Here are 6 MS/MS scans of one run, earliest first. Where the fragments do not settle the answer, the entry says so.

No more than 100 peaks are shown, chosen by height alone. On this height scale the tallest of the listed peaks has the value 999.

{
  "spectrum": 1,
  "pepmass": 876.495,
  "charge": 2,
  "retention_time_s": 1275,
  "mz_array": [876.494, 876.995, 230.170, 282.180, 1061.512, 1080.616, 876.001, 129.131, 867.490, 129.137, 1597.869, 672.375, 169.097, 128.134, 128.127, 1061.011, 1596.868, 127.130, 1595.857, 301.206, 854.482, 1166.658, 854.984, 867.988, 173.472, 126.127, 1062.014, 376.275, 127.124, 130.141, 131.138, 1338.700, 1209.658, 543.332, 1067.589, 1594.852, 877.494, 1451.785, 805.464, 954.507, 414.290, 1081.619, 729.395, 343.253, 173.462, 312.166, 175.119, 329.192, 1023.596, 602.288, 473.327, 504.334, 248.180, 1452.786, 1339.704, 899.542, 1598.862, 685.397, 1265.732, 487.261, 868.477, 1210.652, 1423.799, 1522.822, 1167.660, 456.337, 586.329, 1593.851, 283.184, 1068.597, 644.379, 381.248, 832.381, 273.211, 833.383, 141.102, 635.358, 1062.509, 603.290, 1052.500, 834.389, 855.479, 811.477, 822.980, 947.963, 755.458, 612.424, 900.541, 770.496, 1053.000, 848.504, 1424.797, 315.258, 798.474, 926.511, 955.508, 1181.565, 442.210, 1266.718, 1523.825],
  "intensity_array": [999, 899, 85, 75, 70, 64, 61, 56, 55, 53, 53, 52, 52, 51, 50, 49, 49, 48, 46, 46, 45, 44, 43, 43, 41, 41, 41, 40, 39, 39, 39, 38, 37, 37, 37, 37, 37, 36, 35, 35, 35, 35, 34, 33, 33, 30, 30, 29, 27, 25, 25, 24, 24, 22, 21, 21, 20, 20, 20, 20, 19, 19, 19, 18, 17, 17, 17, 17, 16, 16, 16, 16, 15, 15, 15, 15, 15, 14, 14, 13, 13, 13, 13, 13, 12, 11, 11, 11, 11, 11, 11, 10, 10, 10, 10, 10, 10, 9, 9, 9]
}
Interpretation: [TMT6plex]-ALQ[Deamidated]EGPQIVVGTPGR [0.99]
Mods: a TMT 6/10/11-plex tag on the N-terminus and deamidation on Q3
Species: Chaetomium thermophilum
Labelled peaks: 126.127 [tag reporter], 127.124 [tag reporter], 127.130 [tag reporter], 128.127 [tag reporter], 128.134 [tag reporter], 129.131 [tag reporter], 129.137 [tag reporter], 130.141 [tag reporter], 131.138 [tag reporter], 175.119 [y1], 230.170 [tag ion], 273.211 [a1], 301.206 [b1], 312.166 [y3-17], 329.192 [y3], 414.290 [b2], 487.261 [y5], 543.332 [b3], 586.329 [y6], 644.379 [a4], 672.375 [b4], 685.397 [y7], 729.395 [b5], 798.474 [y8], 867.490 [prec-18(2+)], 867.988 [prec-18(2+) iso1], 876.494 [prec(2+)], 876.995 [prec(2+) iso1], 877.494 [prec(2+) iso2], 926.511 [a7], 954.507 [b7], 955.508 [b7 iso1], 1023.596 [y10], 1067.589 [b8], 1068.597 [b8 iso1], 1080.616 [y11], 1081.619 [y11 iso1], 1166.658 [b9], 1167.660 [b9 iso1], 1209.658 [y12], 1210.652 [y12 iso1], 1265.732 [b10], 1338.700 [y13], 1339.704 [y13 iso1], 1423.799 [b12], 1424.797 [b12 iso1], 1451.785 [y14], 1452.786 [y14 iso1]

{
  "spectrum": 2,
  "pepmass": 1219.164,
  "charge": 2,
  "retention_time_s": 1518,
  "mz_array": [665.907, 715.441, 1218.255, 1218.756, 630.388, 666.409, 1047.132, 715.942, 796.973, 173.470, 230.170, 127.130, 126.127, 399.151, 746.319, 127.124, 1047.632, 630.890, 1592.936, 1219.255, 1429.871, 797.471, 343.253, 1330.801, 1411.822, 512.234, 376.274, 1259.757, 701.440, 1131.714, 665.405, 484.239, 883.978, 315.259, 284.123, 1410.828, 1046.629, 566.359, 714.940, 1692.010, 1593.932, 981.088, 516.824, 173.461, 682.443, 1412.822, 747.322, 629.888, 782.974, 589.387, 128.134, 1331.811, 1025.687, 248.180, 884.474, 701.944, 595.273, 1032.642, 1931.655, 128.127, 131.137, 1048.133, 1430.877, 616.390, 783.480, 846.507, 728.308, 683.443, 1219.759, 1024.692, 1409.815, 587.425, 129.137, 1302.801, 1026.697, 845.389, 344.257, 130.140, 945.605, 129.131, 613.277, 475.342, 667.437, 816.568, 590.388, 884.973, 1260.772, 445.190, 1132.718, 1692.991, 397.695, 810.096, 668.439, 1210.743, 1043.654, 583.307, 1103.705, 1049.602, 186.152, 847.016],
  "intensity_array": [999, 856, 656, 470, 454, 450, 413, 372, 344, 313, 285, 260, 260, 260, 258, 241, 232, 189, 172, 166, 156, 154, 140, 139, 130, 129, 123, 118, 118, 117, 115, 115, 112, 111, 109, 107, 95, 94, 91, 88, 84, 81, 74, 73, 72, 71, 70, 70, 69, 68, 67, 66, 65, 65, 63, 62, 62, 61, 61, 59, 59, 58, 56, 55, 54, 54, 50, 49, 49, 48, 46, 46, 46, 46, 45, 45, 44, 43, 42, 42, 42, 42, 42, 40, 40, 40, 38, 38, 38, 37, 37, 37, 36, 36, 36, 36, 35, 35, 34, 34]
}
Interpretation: [TMT6plex]-K[TMT6plex]GSITSVQAVYVPADDLTD [0.99]
Mods: a TMT 6/10/11-plex tag on the N-terminus and a TMT 6/10/11-plex tag on K1
Species: Chaetomium thermophilum
Specificity: one end was not made by the enzyme
Labelled peaks: 126.127 [tag reporter], 127.124 [tag reporter], 127.130 [tag reporter], 128.127 [tag reporter], 128.134 [tag reporter], 129.131 [tag reporter], 129.137 [tag reporter], 130.140 [tag reporter], 131.137 [tag reporter], 230.170 [tag ion], 284.123 [PAD internal], 399.151 [PADD internal], 445.190 [y4-18], 512.234 [PADDL internal], 587.425 [b1], 613.277 [PADDLT internal], 665.907 [b9(2+)], 666.409 [b9(2+) iso1], 715.441 [b10(2+)], 715.942 [b10(2+) iso1], 728.308 [y7-18], 746.319 [y7], 747.322 [y7 iso1], 796.973 [b11(2+)], 797.471 [b11(2+) iso1], 845.389 [y8], 846.507 [b12(2+)], 847.016 [b12(2+) iso1], 945.605 [b5], 1032.642 [b6], 1131.714 [b7], 1132.718 [b7 iso1], 1259.757 [b8], 1330.801 [b9], 1331.811 [b9 iso1], 1429.871 [b10], 1430.877 [b10 iso1], 1592.936 [b11], 1593.932 [b11 iso1], 1692.010 [b12]

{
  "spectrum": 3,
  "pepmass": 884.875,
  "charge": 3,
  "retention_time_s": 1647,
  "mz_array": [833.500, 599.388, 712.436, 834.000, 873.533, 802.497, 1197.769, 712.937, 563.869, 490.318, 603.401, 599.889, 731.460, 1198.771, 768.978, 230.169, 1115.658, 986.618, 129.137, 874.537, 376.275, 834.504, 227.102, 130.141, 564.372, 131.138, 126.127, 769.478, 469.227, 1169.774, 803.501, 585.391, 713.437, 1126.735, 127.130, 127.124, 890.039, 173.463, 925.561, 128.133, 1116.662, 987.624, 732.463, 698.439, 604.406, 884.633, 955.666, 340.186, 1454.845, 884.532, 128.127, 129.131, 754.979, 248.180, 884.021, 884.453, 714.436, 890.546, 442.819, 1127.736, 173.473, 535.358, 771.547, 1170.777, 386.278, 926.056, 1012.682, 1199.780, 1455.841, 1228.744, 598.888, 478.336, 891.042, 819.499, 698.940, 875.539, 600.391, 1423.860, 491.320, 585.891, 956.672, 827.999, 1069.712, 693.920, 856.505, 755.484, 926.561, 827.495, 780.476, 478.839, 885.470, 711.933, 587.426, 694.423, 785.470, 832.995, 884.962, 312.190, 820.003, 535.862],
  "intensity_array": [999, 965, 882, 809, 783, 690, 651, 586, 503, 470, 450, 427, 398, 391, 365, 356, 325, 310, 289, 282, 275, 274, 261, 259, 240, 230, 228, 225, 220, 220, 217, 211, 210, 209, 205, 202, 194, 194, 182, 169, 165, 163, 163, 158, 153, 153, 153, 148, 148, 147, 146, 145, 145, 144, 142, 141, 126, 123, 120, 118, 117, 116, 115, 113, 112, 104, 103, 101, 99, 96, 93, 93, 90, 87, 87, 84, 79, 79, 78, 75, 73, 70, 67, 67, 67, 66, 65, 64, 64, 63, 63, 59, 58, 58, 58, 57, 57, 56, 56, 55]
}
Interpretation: [TMT6plex]-K[TMT6plex]ALIAGGGAPEIEIAAQLNK[TMT6plex] with an M+1 precursor [0.99]
Mods: a TMT 6/10/11-plex tag on the N-terminus, a TMT 6/10/11-plex tag on K1 and a TMT 6/10/11-plex tag on K20
Species: Chaetomium thermophilum
Labelled peaks: 126.127 [tag reporter], 127.124 [tag reporter], 127.130 [tag reporter], 128.127 [tag reporter], 128.133 [tag reporter], 129.131 [tag reporter], 129.137 [tag reporter], 130.141 [tag reporter], 131.138 [tag reporter], 227.102 [PE internal], 230.169 [tag ion], 340.186 [PEI internal], 376.275 [y1], 386.278 [b3(2+)], 442.819 [b4(2+)], 469.227 [PEIE internal], 478.336 [b5(2+)], 478.839 [b5(2+) iso1], 490.318 [y2], 491.320 [y2 iso1], 535.358 [b7(2+)], 535.862 [b7(2+) iso1], 563.869 [b8(2+)], 564.372 [b8(2+) iso1], 585.391 [y3-18], 587.426 [b1], 599.388 [b9(2+)], 599.889 [b9(2+) iso1], 600.391 [b9(2+) iso2], 603.401 [y3], 604.406 [y3 iso1], 712.436 [b11(2+)], 712.937 [b11(2+) iso1], 713.437 [b11(2+) iso2], 731.460 [y4], 732.463 [y4 iso1], 768.978 [b12(2+)], 769.478 [b12(2+) iso1], 771.547 [b3], 785.470 [y5-17], 802.497 [y5], 803.501 [y5 iso1], 833.500 [b13(2+)], 834.000 [b13(2+) iso1], 834.504 [b13(2+) iso2], 856.505 [y6-17], 873.533 [y6], 874.537 [y6 iso1], 875.539 [y6 iso2], 884.532 [prec(3+)], 890.039 [b14(2+)], 890.546 [b14(2+) iso1], 891.042 [b14(2+) iso2], 925.561 [b15(2+)], 926.056 [b15(2+) iso1], 926.561 [b15(2+) iso2], 955.666 [b5], 956.672 [b5 iso1], 986.618 [y7], 987.624 [y7 iso1], 1012.682 [b6], 1069.712 [b7], 1115.658 [y8], 1116.662 [y8 iso1], 1126.735 [b8], 1127.736 [b8 iso1], 1169.774 [a9], 1170.777 [a9 iso1], 1197.769 [b9], 1198.771 [b9 iso1], 1199.780 [b9 iso2], 1228.744 [y9], 1423.860 [b11], 1454.845 [y11], 1455.841 [y11 iso1]

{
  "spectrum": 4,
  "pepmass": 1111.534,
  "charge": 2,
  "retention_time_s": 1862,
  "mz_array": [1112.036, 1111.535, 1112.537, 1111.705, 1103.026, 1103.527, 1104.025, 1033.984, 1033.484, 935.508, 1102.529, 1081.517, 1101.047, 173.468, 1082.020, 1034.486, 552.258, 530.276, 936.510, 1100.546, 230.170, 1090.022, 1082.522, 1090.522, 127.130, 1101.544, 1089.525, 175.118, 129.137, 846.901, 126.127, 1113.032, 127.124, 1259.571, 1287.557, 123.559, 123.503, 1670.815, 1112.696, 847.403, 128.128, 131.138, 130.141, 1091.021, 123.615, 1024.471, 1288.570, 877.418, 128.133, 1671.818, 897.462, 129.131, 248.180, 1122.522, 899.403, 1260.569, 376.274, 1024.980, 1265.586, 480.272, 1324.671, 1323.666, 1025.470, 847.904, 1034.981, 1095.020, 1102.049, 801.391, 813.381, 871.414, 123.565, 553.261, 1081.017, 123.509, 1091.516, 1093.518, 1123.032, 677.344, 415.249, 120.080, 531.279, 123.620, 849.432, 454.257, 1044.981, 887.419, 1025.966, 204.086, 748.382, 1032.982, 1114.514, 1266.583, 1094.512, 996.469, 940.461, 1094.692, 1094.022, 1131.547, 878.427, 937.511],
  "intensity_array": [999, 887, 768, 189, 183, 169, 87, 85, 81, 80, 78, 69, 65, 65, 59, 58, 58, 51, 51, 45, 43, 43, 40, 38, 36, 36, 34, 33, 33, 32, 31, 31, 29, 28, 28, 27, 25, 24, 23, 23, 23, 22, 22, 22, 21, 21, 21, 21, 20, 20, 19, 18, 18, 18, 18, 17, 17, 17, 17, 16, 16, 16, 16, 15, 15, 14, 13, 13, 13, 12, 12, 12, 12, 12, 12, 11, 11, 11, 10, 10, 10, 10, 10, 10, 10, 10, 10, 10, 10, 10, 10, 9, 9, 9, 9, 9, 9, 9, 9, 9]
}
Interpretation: [TMT6plex]-GQDFAEATSEPGLAFAFGR with a sodium ion in place of a proton (+21.982 Da); the site is not settled [0.90]
Species: Chaetomium thermophilum
Labelled peaks: 120.080 [imm(F)], 126.127 [tag reporter], 127.124 [tag reporter], 127.130 [tag reporter], 128.128 [tag reporter], 128.133 [tag reporter], 129.131 [tag reporter], 129.137 [tag reporter], 130.141 [tag reporter], 131.138 [tag reporter], 175.118 [y1], 230.170 [tag ion], 415.249 [b2], 530.276 [b3], 531.279 [b3 iso1], 677.344 [b4], 748.382 [b5], 846.901 [y16(2+)], 847.403 [y16(2+) iso1], 847.904 [y16(2+) iso2], 871.414 [a6], 899.403 [b6], 935.508 [y9], 936.510 [y9 iso1], 937.511 [y9 iso2], 1102.529 [prec-18(2+)], 1103.026 [prec-17(2+)], 1103.527 [prec-17(2+) iso1], 1104.025 [prec-17(2+) iso2], 1111.535 [prec(2+)], 1112.036 [prec(2+) iso1], 1112.537 [prec(2+) iso2], 1113.032 [prec(2+) iso3], 1259.571 [a10], 1260.569 [a10 iso1], 1287.557 [b10], 1288.570 [b10 iso1], 1323.666 [y13], 1324.671 [y13 iso1]

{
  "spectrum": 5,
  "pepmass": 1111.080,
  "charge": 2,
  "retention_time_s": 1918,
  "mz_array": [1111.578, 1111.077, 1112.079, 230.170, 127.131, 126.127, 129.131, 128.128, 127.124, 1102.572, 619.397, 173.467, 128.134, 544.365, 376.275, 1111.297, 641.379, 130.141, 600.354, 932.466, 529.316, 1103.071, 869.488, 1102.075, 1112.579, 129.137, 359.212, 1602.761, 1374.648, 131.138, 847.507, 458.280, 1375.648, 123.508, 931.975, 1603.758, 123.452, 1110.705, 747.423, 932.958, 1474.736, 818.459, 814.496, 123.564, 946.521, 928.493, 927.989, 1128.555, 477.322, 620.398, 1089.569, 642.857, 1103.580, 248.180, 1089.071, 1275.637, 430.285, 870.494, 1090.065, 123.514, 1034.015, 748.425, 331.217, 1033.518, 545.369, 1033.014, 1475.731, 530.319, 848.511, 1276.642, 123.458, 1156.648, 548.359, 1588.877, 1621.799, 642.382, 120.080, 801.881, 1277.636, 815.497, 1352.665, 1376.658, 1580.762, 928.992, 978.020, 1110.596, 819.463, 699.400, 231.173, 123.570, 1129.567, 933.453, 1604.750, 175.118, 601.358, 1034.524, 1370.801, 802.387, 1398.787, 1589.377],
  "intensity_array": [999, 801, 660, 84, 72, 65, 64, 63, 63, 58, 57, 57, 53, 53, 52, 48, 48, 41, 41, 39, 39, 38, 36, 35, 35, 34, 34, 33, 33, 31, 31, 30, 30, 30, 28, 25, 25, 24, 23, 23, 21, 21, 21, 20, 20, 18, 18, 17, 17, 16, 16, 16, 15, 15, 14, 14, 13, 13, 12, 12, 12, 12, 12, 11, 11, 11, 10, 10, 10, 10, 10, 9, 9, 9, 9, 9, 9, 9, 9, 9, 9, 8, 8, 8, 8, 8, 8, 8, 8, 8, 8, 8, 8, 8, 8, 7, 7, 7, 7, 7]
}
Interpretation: [TMT6plex]-EVAAFAQFGSDLDAATK[TMT6plex] with a sodium ion in place of a proton (+21.982 Da) (unlocalised) [0.90]
Species: Chaetomium thermophilum
Labelled peaks: 120.080 [imm(F)], 126.127 [tag reporter], 127.124 [tag reporter], 127.131 [tag reporter], 128.128 [tag reporter], 128.134 [tag reporter], 129.131 [tag reporter], 129.137 [tag reporter], 130.141 [tag reporter], 131.138 [tag reporter], 230.170 [tag ion], 231.173 [tag ion iso1], 331.217 [a1], 359.212 [b1], 376.275 [y1], 430.285 [a2], 458.280 [b2], 477.322 [y2], 529.316 [b3], 530.319 [b3 iso1], 548.359 [y3], 600.354 [b4], 601.358 [b4 iso1], 619.397 [y4], 620.398 [y4 iso1], 747.423 [b5], 748.425 [b5 iso1], 818.459 [b6], 819.463 [b6 iso1], 847.507 [y6], 848.511 [y6 iso1], 931.975 [y16(2+)], 946.521 [b7], 1102.075 [prec-18(2+)], 1102.572 [prec-17(2+)], 1103.071 [prec-17(2+) iso1], 1103.580 [prec-17(2+) iso2], 1111.077 [prec(2+)], 1111.578 [prec(2+) iso1], 1112.079 [prec(2+) iso2], 1112.579 [prec(2+) iso3], 1275.637 [y10], 1276.642 [y10 iso1], 1277.636 [y10 iso2], 1374.648 [b11], 1375.648 [b11 iso1], 1376.658 [b11 iso2], 1474.736 [y12], 1475.731 [y12 iso1], 1602.761 [b13], 1603.758 [b13 iso1], 1604.750 [b13 iso2], 1621.799 [y13]

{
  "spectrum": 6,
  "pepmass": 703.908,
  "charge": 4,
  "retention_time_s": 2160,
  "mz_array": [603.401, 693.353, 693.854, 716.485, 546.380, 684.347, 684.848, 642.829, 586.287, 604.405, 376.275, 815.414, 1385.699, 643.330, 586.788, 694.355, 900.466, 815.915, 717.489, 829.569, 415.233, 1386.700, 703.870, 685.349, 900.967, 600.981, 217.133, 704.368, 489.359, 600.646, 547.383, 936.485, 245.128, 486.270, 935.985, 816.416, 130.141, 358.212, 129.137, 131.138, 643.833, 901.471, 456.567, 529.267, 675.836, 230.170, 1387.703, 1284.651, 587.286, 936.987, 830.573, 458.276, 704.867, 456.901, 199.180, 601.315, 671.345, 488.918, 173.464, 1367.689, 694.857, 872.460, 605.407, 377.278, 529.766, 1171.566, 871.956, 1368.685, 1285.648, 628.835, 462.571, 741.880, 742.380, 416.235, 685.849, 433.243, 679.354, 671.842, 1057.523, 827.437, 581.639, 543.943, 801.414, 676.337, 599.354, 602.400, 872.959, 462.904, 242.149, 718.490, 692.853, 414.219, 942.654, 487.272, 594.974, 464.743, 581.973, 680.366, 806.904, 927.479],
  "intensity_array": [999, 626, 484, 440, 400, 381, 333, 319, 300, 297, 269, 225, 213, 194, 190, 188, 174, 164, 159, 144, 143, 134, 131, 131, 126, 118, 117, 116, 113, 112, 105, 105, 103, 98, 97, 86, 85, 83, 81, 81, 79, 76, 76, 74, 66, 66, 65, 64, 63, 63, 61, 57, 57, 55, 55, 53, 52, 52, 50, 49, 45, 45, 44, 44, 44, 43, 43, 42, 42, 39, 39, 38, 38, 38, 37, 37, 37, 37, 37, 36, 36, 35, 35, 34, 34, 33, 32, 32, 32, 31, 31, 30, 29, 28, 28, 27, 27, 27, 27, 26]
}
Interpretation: [TMT6plex]-AH[Carbamidomethyl]ANFTENLTPFLGALLIGGLK[TMT6plex] [0.75]
Labelled peaks: 129.137 [tag reporter], 130.141 [tag reporter], 131.138 [tag reporter], 217.133 [PF-28 internal], 230.170 [tag ion], 242.149 [LGA internal], 245.128 [PF internal], 358.212 [PFL internal], 376.275 [y1], 377.278 [y1 iso1], 414.219 [b5(2+)], 415.233 [PFLG internal], 416.235 [PFLG internal iso1], 464.743 [b6(2+)], 486.270 [PFLGA internal], 487.272 [PFLGA internal iso1], 489.359 [y2], 529.267 [b7(2+)], 529.766 [b7(2+) iso1], 546.380 [y3], 547.383 [y3 iso1], 586.287 [b8(2+)], 586.788 [b8(2+) iso1], 587.286 [b8(2+) iso2], 599.354 [PFLGAL internal], 603.401 [y4], 604.405 [y4 iso1], 605.407 [y4 iso2], 642.829 [b9(2+)], 643.330 [b9(2+) iso1], 643.833 [b9(2+) iso2], 680.366 [b4], 684.347 [b10-18(2+)], 684.848 [b10-18(2+) iso1], 685.349 [b10-18(2+) iso2], 685.849 [b10-18(2+) iso3], 693.353 [b10(2+)], 693.854 [b10(2+) iso1], 694.355 [b10(2+) iso2], 694.857 [b10(2+) iso3], 716.485 [y5], 717.489 [y5 iso1], 718.490 [y5 iso2], 741.880 [b11(2+)], 742.380 [b11(2+) iso1], 806.904 [b12-17(2+)], 815.414 [b12(2+)], 815.915 [b12(2+) iso1], 816.416 [b12(2+) iso2], 827.437 [b5], 829.569 [y6], 830.573 [y6 iso1], 871.956 [b13(2+)], 872.460 [b13(2+) iso1], 872.959 [b13(2+) iso2], 900.466 [b14(2+)], 900.967 [b14(2+) iso1], 901.471 [b14(2+) iso2], 927.479 [b15-17(2+)], 935.985 [b15(2+)], 936.485 [b15(2+) iso1], 936.987 [b15(2+) iso2], 942.654 [y7], 1057.523 [b7], 1171.566 [b8], 1284.651 [b9], 1285.648 [b9 iso1], 1367.689 [b10-18], 1368.685 [b10-18 iso1], 1385.699 [b10], 1386.700 [b10 iso1], 1387.703 [b10 iso2]

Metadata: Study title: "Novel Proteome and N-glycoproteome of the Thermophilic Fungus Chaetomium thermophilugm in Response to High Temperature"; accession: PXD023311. This one is from Thermochaetoides thermophila. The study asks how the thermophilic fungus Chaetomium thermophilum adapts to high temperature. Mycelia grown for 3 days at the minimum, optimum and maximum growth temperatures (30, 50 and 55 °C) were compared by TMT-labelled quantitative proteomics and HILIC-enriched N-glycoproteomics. Recorded for this sample: strain: CGMCC 3.17990; material: mycelium; medium: CCM medium; time: 3 days growth; temperature: 30, 50 and 55 °C mixed in one TMT set; fraction: 16. Proteins were cut into peptides with trypsin. The instrument in this experiment was Q Exactive Plus; ions were fragmented by HCD.